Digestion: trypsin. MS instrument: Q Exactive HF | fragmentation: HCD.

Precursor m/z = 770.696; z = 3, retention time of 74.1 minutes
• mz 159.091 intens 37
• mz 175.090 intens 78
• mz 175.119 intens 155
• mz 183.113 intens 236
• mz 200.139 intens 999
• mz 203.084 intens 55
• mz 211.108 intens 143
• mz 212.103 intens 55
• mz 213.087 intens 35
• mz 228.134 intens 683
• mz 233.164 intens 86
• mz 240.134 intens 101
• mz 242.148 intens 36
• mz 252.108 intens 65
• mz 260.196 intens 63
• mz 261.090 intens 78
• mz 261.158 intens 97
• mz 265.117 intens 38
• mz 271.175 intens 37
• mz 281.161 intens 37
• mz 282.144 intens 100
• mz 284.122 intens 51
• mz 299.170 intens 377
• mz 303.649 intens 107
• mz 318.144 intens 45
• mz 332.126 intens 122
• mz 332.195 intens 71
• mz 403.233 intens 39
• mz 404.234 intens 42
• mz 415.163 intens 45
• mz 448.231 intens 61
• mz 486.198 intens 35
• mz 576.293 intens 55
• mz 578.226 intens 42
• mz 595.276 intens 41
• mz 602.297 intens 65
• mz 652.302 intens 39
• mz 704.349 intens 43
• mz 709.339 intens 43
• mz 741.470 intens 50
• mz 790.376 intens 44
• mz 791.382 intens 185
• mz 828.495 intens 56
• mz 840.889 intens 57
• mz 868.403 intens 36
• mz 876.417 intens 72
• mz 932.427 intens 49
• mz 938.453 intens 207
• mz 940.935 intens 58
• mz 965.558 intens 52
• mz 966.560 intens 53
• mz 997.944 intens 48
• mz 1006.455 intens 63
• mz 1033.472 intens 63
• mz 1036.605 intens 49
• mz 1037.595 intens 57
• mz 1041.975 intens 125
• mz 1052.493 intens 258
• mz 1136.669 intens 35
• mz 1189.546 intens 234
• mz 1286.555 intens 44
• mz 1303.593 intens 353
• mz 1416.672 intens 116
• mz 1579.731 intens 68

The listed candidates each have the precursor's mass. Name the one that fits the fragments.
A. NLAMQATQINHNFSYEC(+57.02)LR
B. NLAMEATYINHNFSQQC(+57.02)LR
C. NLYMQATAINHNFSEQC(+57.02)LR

The answer is B. For the b and y ions, the match counts are 7 for A, 21 for B and 6 for C.

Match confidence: almost certain, 99%
Matched peaks:
175.119 y1
448.231 y3
576.293 y4
704.349 y5
791.382 y6
938.453 y7
1052.493 y8
1189.546 y9
595.276 y9^2
1303.593 y10
652.302 y10^2
1416.672 y11
1579.731 y12
790.376 y12^2
840.889 y13^2
876.417 y14^2
940.935 y15^2
1006.455 y16^2
1041.975 y17^2
228.134 b2
299.170 b3
1286.555 y10-NH3
932.427 y15-NH3^2
997.944 y16-NH3^2
1033.472 y17-NH3^2
211.108 b2-NH3
281.161 b3-H2O
282.144 b3-NH3
200.139 a2
271.175 a3
175.090 internal-AM-CO
203.084 internal-AM
252.108 internal-NH
261.090 internal-ME
265.117 internal-TY
332.126 internal-AME